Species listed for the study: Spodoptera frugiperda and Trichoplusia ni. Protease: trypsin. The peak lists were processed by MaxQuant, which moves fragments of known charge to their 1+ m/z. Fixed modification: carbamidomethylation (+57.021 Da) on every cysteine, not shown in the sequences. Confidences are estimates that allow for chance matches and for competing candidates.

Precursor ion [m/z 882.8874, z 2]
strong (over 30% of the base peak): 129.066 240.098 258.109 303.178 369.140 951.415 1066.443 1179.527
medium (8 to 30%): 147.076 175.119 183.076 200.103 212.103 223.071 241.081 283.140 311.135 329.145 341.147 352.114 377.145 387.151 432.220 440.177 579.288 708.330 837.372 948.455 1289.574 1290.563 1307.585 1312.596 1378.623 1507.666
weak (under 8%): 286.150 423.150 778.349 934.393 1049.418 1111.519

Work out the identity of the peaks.
b2-H2O (240.098) | y8 (1066.443) | y9 (1179.527) | b3-H2O (369.140) | y7 (951.415) | y2 (303.178) | b2 (258.109) | b4-H2O (440.177) | y1 (175.119) | y10 (1307.585) | y11 (1378.623) | y4 (579.288) | y5 (708.330) | y10-NH3 (1290.563) | b2-NH3 (241.081) | y12 (1507.666) | y3 (432.220) | int QEA-H2O (311.135) | int QEA (329.145) | int AQ (200.103) | b3 (387.151) | y6 (837.372) | y10-H2O (1289.574) | y7-NH3 (934.393) | y8-NH3 (1049.418) | y2-NH3 (286.150)

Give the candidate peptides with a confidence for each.
EQEAQLDNEEFEQR, probability 99%

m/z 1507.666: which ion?
The ion observed at m/z 1507.666 is y12. It represents the last 12 residues (EAQLDNEEFEQR), charge 1+.

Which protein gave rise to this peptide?
RNA helicase (LOC118271363, A0A9R0DR82, Spodoptera frugiperda), residues 398 to 411; it is shared, with other genes numbering 2.

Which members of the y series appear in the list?
y1, y2, y3, y4, y5, y6, y7, y8, y9, y10, y11 and y12.